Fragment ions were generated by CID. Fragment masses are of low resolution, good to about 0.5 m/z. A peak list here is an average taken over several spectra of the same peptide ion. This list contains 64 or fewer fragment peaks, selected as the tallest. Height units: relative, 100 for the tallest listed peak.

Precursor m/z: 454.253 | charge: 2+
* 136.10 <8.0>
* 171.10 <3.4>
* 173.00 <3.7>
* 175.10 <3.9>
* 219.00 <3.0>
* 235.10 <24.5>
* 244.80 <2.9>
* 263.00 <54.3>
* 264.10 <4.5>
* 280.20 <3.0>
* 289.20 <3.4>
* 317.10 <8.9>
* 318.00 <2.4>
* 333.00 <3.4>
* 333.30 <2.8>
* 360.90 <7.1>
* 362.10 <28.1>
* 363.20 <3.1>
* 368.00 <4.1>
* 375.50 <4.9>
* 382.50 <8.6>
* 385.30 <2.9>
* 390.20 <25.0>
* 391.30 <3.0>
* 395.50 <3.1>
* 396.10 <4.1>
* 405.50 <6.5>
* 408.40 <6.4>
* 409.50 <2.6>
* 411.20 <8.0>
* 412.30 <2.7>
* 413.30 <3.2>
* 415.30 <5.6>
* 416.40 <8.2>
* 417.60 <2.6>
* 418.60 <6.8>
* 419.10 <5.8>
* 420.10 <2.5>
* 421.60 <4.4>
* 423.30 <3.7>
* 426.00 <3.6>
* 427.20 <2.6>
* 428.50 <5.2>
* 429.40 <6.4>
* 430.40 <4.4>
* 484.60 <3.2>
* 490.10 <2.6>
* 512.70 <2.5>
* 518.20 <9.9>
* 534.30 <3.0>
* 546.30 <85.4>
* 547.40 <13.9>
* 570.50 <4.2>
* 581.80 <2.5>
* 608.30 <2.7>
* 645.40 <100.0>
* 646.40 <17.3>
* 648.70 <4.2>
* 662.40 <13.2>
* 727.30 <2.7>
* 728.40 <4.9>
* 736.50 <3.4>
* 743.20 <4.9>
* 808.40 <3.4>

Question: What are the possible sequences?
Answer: {"VYVVGGASR": 0.99}

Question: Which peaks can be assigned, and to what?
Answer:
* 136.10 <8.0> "imm. Y"
* 171.10 <3.4> "?"
* 173.00 <3.7> "?"
* 175.10 <3.9> "y1"
* 219.00 <3.0> "?"
* 235.10 <24.5> "a2"
* 244.80 <2.9> "?"
* 263.00 <54.3> "b2"
* 264.10 <4.5> "?"
* 280.20 <3.0> "?"
* 289.20 <3.4> "?"
* 317.10 <8.9> "?"
* 318.00 <2.4> "?"
* 333.00 <3.4> "?"
* 333.30 <2.8> "y3"
* 360.90 <7.1> "?"
* 362.10 <28.1> "b3"
* 363.20 <3.1> "b3+i"
* 368.00 <4.1> "?"
* 375.50 <4.9> "?"
* 382.50 <8.6> "?"
* 385.30 <2.9> "?"
* 390.20 <25.0> "y4"
* 391.30 <3.0> "y4+i"
* 395.50 <3.1> "?"
* 396.10 <4.1> "?"
* 405.50 <6.5> "?"
* 408.40 <6.4> "?"
* 409.50 <2.6> "?"
* 411.20 <8.0> "?"
* 412.30 <2.7> "?"
* 413.30 <3.2> "?"
* 415.30 <5.6> "?"
* 416.40 <8.2> "?"
* 417.60 <2.6> "?"
* 418.60 <6.8> "?"
* 419.10 <5.8> "?"
* 420.10 <2.5> "?"
* 421.60 <4.4> "?"
* 423.30 <3.7> "?"
* 426.00 <3.6> "?"
* 427.20 <2.6> "?"
* 428.50 <5.2> "?"
* 429.40 <6.4> "?"
* 430.40 <4.4> "?"
* 484.60 <3.2> "?"
* 490.10 <2.6> "?"
* 512.70 <2.5> "?"
* 518.20 <9.9> "b5"
* 534.30 <3.0> "?"
* 546.30 <85.4> "y6"
* 547.40 <13.9> "y6+i"
* 570.50 <4.2> "?"
* 581.80 <2.5> "?"
* 608.30 <2.7> "?"
* 645.40 <100.0> "y7"
* 646.40 <17.3> "?"
* 648.70 <4.2> "?"
* 662.40 <13.2> "?"
* 727.30 <2.7> "?"
* 728.40 <4.9> "?"
* 736.50 <3.4> "?"
* 743.20 <4.9> "?"
* 808.40 <3.4> "y8"

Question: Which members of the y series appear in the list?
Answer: y1, y3, y4, y6, y7 and y8.

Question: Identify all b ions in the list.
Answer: b2, b3 and b5.

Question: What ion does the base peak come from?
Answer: That's y7 at m/z 645.40, in other words the last 7 residues (VVGGASR), charge 1+.

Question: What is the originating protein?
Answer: Xylulose kinase (xks1, Q9C0U6), residues 450 to 458.